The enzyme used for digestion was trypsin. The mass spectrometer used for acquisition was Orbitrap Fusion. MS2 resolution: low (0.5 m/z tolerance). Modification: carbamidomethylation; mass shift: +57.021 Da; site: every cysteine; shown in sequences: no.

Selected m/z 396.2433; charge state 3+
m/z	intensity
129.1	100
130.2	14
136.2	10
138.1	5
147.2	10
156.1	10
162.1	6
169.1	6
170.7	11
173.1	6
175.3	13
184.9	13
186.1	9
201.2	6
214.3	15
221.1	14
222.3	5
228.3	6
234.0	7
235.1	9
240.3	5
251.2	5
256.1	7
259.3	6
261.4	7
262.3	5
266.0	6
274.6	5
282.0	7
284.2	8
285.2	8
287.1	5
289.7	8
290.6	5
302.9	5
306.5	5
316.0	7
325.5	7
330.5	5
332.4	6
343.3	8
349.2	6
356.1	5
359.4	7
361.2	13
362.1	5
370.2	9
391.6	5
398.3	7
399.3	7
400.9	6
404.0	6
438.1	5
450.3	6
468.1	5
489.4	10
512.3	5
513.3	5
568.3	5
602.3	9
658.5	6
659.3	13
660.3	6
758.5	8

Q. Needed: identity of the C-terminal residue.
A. K, lysine.

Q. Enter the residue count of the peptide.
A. Peptide length = 12 residues.

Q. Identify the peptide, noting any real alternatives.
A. SKGGVVGIKVDK (fairly high) / KAGLPIKASSSK (very low)

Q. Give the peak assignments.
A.
129.1 → y1-H2O
659.3 → y6
361.2 → y3
147.2 → y1
489.4 → y4
602.3 → y5
758.5 → y7
660.3 → y6 isotope

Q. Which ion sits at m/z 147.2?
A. The m/z 147.2 peak is y1, meaning the last residue (K), charge 1+.

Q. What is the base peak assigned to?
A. m/z 129.1 represents y1-H2O, namely the last residue (K), charge 1+ after loss of water.

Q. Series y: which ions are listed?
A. y1, y3, y4, y5, y6 and y7.

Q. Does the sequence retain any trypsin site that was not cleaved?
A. 2 missed, following K2 and K9.